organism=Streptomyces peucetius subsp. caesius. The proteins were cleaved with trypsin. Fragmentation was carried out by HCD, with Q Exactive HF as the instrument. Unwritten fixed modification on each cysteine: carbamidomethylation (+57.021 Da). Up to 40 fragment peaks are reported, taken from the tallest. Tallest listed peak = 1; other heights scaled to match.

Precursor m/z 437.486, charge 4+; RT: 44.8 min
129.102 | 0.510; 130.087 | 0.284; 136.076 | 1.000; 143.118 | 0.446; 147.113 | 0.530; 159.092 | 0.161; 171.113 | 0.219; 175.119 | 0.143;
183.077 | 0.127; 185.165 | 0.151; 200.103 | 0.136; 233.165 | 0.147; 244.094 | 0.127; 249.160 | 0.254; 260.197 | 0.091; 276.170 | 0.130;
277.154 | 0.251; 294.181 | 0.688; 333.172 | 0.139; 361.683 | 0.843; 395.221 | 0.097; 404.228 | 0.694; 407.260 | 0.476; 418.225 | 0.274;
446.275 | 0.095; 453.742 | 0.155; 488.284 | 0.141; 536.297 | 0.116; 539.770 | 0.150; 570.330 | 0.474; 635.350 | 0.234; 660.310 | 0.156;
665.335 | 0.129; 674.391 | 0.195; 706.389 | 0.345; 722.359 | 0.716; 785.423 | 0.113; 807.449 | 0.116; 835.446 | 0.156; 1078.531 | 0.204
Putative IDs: {"RLHEEGIAGDVYLFK": "99%"}
Formula: C80H123N21O23 | Calculated monoisotopic mass: 1745.9101 Da | Matched intensity: 71% | Bond coverage: 10 of 14 | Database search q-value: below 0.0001 | From protein: Pup--protein ligase (pafA, A0ABY6I4L8) | Protein's organism: Streptomyces peucetius | Neutral mass: 1745.915 Da
Labelled peaks:
- y1-H2O, 129.102
- y1-NH3, 130.087
- immonium Y, 136.076
- internal-GI-CO, 143.118
- y1, 147.113
- internal-GI, 171.113
- internal-AGD, 244.094
- y2-H2O, 276.170
- y2-NH3, 277.154
- y2, 294.181
- b5++, 333.172
- b6++, 361.683
- y3, 407.260
- b7++, 418.225
- b8++, 453.742
- b4, 536.297
- b10++, 539.770
- y4, 570.330
- b5, 665.335
- b6, 722.359
- a7, 807.449
- b7, 835.446
- b10, 1078.531